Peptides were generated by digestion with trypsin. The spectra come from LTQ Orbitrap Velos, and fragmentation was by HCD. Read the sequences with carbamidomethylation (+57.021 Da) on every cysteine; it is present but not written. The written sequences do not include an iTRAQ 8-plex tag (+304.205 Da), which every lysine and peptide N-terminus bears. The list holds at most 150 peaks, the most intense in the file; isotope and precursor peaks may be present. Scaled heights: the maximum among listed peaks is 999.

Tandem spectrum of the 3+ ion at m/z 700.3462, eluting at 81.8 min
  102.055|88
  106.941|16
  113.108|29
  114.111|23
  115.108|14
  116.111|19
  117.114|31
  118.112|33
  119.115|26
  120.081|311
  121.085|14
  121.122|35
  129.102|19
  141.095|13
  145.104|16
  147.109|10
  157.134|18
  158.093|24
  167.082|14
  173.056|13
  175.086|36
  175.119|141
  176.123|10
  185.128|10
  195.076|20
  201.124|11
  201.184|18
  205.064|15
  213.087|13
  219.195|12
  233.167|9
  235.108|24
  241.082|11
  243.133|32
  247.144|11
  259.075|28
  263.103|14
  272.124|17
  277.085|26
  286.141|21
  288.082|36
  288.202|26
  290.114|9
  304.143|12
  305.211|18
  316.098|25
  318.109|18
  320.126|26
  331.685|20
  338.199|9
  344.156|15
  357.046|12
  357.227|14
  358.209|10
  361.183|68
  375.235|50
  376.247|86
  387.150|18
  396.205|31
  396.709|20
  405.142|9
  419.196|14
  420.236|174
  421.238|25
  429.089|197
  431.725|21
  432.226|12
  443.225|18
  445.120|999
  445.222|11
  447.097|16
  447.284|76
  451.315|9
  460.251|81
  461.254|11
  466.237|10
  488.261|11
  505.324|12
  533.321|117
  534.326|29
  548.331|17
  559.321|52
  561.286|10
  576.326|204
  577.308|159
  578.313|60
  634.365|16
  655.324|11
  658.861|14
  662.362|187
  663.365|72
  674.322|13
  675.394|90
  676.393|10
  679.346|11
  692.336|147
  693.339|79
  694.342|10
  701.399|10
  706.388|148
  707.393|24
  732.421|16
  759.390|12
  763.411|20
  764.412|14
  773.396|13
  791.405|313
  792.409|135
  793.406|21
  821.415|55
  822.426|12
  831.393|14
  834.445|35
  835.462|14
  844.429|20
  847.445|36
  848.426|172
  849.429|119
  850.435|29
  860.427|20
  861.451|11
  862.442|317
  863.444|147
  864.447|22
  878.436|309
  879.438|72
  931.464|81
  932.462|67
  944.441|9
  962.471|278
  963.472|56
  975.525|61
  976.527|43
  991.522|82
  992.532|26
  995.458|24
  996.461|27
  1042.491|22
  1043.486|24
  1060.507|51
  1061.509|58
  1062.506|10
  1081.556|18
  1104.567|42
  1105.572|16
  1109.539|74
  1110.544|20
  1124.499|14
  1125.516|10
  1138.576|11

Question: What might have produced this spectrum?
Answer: DLEEALEM[+15.9949]GVDW[+15.9949]SLR
Assignment confidence: 90%

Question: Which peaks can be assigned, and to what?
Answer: {"175.119": "y1", "288.202": "y2", "375.235": "y3", "577.308": "y4", "692.336": "y5", "396.205": "y6++", "848.426": "y7", "995.458": "y8", "1124.499": "y9", "420.236": "b1", "533.321": "b2", "662.362": "b3", "791.405": "b4", "862.442": "b5", "975.525": "b6", "1104.567": "b7", "158.093": "y1-NH3", "357.227": "y3-H2O", "358.209": "y3-NH3", "674.322": "y5-H2O", "831.393": "y7-NH3", "931.464": "y8-CH4SO", "1060.507": "y9-CH4SO", "773.396": "b4-H2O", "844.429": "b5-H2O", "505.324": "a2", "634.365": "a3", "763.411": "a4", "834.445": "a5", "272.124": "internal GVD", "405.142": "internal DW[+15.9949]S", "102.055": "imm E", "305.211": "whole tag", "113.108": "tag reporter", "114.111": "tag reporter", "115.108": "tag reporter", "116.111": "tag reporter", "117.114": "tag reporter", "118.112": "tag reporter", "119.115": "tag reporter", "121.122": "tag reporter", "176.123": "y1 isotope", "396.709": "y6++ isotope", "421.238": "b1 isotope", "534.326": "b2 isotope", "578.313": "y4 isotope", "663.365": "b3 isotope", "693.339": "y5 isotope", "694.342": "y5 2nd isotope", "764.412": "a4 isotope", "792.409": "b4 isotope", "793.406": "b4 2nd isotope", "835.462": "a5 isotope", "849.429": "y7 isotope", "850.435": "y7 2nd isotope", "863.444": "b5 isotope", "864.447": "b5 2nd isotope", "932.462": "y8-CH4SO isotope", "976.527": "b6 isotope", "996.461": "y8 isotope", "1061.509": "y9-CH4SO isotope", "1062.506": "y9-CH4SO 2nd isotope", "1105.572": "b7 isotope", "1125.516": "y9 isotope"}

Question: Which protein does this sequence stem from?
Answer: RNA-splicing ligase RtcB homolog (Rtcb, Q6AYT3, Rattus norvegicus), residues 167 to 181.